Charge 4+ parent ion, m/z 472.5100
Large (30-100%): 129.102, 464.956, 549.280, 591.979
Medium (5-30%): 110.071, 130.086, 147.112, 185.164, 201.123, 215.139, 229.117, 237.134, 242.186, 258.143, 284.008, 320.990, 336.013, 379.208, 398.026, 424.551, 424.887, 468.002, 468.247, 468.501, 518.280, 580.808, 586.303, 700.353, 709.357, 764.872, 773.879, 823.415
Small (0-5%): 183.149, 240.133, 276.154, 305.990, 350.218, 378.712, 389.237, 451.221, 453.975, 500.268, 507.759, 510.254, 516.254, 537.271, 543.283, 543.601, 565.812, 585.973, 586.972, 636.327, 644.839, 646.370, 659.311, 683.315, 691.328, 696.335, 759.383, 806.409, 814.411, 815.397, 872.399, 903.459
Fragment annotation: {"147.112": "y1 +K", "276.154": "y2 +E", "389.237": "y3 +L", "518.280": "y4 +E", "646.370": "y5 +K", "580.808": "y9(2+)", "644.839": "y10(2+) +Q", "709.357": "y11(2+) +E", "773.879": "y12(2+) +E", "516.254": "y12(3+)", "823.415": "y13(2+) +V", "549.280": "y13(3+)", "591.979": "y14(3+) +K", "242.186": "b2 +LK", "500.268": "b12(3+)", "129.102": "y1-18", "130.086": "y1-17", "258.143": "y2-18", "378.712": "y6-18(2+)", "379.208": "y6-17(2+)", "507.759": "y8-18(2+)", "636.327": "y10-17(2+)", "700.353": "y11-18(2+)", "764.872": "y12-18(2+)", "814.411": "y13-18(2+)", "468.002": "precursor-18(4+)", "468.247": "precursor-17(4+)", "201.123": "internal-VE-28", "229.117": "internal-VE", "468.501": "precursor-17(4+) 13C"}
Proposed peptides:
* LKVEEQKEEQKELEK | 0.90
Mass error: +5.9 ppm | Protein: Cell division cycle and apoptosis regulator protein 1 (CCAR1, Q8IX12) | Species: Homo sapiens | Measured neutral mass: 1886.011 Da

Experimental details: The sample was prepared from Homo sapiens. These are HCD spectra.